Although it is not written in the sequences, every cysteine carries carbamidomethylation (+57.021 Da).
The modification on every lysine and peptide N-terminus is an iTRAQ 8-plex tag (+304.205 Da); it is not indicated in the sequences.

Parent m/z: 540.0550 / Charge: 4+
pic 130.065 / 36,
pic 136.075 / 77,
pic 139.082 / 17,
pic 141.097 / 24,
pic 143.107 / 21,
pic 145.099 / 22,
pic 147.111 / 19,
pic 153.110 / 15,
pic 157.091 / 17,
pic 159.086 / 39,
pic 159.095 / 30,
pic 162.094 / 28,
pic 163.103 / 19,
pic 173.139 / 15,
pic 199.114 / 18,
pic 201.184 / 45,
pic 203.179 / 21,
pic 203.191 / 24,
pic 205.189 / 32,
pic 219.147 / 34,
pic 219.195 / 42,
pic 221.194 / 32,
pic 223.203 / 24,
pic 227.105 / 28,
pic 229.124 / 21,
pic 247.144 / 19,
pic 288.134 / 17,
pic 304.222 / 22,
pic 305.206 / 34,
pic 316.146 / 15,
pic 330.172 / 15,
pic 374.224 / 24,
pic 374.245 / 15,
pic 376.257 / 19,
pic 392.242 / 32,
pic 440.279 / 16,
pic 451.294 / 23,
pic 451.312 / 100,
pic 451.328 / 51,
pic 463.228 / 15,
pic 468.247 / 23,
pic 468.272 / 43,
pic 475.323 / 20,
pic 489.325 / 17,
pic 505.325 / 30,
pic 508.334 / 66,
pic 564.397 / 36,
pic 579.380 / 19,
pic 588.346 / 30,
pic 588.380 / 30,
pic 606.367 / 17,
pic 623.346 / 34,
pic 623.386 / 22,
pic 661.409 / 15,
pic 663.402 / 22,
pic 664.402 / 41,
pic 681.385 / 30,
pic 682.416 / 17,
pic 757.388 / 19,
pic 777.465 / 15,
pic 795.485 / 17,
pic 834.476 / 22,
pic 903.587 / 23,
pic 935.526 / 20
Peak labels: y1 +K 451.312 | y2 +G 508.334 | y3 +A 579.380 | b1 +Y 468.272 | b3 +IT 682.416 | b4 +L 795.485 | b3-H2O 664.402 | b4-H2O 777.465 | a1 440.279 | immonium Y 136.075
Likeliest peptide: YITLIYTNYEAGK
How sure: 99%
Close rivals: nothing close
Modifications: only the fixed ones
Elemental formula: C87[13C]14H157N21[15N]2O28
Calculated monoisotopic mass: 2156.1979 Da
Mass error: -3.2 ppm
Explained intensity: 24%
Bond coverage: 6 of 12
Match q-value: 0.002
Protein match: glutathione transferase (GSTP1, A0ABI7Z468)
Location: 332-344
Species: Felis catus
Neutral mass: 2156.191 Da
Order not shown by the fragments: I2-T3, I5-E10

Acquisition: Organism: Felis catus. Conditions of this sample: time: 7 days post-infection. For digestion, trypsin was used. These spectra were measured on TripleTOF 5600.